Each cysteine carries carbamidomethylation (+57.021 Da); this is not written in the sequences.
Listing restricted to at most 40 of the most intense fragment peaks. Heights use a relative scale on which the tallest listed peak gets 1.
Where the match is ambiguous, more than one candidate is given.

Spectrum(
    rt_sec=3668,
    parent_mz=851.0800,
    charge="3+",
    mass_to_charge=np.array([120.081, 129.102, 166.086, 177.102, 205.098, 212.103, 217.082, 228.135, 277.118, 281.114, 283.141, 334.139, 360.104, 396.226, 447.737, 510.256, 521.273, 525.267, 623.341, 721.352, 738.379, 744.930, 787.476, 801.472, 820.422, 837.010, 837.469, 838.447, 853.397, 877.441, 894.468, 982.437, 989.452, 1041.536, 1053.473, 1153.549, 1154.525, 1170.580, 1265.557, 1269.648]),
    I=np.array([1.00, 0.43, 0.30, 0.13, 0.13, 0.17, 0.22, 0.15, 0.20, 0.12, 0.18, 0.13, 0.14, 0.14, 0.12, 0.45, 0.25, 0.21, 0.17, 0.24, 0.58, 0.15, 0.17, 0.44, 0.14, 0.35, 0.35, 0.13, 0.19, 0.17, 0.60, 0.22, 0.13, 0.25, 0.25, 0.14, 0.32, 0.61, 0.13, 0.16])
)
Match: VPANLENVGFEVQTAEDDLKTDF
ID confidence: 98%
Modified residues: none
Precursor error: +2.2 ppm
Bonds covered: 13 of 22
Protein match: Complement component C6 (C6, P13671)
Residues: 232-254
Taxon: Homo sapiens
Stretches of unproven order: V1-N7, V8-G9, K20-T21
Fragment ions: y1 at 166.086; y2 at 281.114; y4 at 510.256; y5 at 623.341; y7 at 853.397; y8 at 982.437; y9 at 1053.473; y10 at 1154.525; b7 at 738.379; b9 at 894.468; b10 at 1041.536; b11 at 1170.580; b12 at 1269.648; y11-17 at 1265.557; b7-17 at 721.352; b8-17 at 820.422; b9-17 at 877.441; b11-17 at 1153.549; int(GF-28) at 177.102; int(GF) at 205.098; int(TD) at 217.082; int(NL) at 228.135; int(FE) at 277.118; int(PAN) at 283.141; int(GFE) at 334.139; int(EDD) at 360.104; int(PANL) at 396.226; int(PANLE) at 525.267; imm F at 120.081

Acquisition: Sample from Homo sapiens. The method of fragmentation was HCD.